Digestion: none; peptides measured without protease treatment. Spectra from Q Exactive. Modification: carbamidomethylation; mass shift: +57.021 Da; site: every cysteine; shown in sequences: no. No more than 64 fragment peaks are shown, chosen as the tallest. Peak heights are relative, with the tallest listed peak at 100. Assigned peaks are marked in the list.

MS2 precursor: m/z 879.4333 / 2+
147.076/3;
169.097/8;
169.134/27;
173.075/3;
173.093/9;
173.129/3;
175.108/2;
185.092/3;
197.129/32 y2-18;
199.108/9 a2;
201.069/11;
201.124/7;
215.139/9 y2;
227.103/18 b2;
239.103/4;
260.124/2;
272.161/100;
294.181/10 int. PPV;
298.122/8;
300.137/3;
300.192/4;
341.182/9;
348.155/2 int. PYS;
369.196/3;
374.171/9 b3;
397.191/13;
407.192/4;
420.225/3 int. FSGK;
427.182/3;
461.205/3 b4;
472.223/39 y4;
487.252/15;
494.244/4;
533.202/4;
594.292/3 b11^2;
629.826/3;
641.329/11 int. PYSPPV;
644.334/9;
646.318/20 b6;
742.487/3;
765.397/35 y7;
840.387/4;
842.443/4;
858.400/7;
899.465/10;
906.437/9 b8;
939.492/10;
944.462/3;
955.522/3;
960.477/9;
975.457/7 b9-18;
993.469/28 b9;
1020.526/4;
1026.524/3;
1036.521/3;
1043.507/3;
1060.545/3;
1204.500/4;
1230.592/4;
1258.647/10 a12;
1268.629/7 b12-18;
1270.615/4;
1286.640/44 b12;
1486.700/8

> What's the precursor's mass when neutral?
Computed: 1756.852 Da. Method: (m/z − 1.00728) × 2.

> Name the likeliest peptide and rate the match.
* PEFSGKPYSPPVPCPV | near certain, 99%

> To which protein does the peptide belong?
Sortilin-related receptor (Sorl1, O88307, Mus musculus), residues 703 to 718.